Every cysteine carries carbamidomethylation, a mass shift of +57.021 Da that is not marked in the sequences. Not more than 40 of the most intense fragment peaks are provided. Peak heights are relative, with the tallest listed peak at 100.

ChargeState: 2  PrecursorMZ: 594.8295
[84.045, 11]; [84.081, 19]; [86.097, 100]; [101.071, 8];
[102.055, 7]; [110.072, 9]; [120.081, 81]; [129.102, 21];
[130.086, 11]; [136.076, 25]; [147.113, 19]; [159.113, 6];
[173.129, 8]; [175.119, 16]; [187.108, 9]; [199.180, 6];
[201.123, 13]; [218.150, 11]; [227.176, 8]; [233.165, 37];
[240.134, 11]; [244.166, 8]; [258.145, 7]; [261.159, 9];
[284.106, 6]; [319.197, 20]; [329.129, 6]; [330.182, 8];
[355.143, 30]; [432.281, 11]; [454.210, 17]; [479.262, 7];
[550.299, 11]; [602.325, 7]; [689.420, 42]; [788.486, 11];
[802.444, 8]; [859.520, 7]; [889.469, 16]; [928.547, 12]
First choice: LSVSSLEANLR
Reliability: 90%
Mods: none; Theoretical neutral mass: 1187.6510 Da; Mass error: -5.5 ppm; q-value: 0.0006; Organism: Taeniopygia guttata; Precursor neutral mass: 1187.644 Da; Order taken from the database: L1-S2, S5-L6, E7-L10
Explained peaks: imm L/I at 86.097; y(1) at 175.119; y(8) at 889.469; b(2) at 201.123; imm E-H2O at 84.045; a(2) at 173.129; y(7) at 802.444; imm E at 102.055; y(5) at 602.325

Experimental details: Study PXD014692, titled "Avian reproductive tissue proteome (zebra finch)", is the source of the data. Source organism: Taeniopygia guttata. Experimental condition: run type: fraction series; extract: RIPA buffer protein extract, SDS-PAGE in-gel tryptic digest. Digest: trypsin. Instrument = Q Exactive; fragmentation = HCD.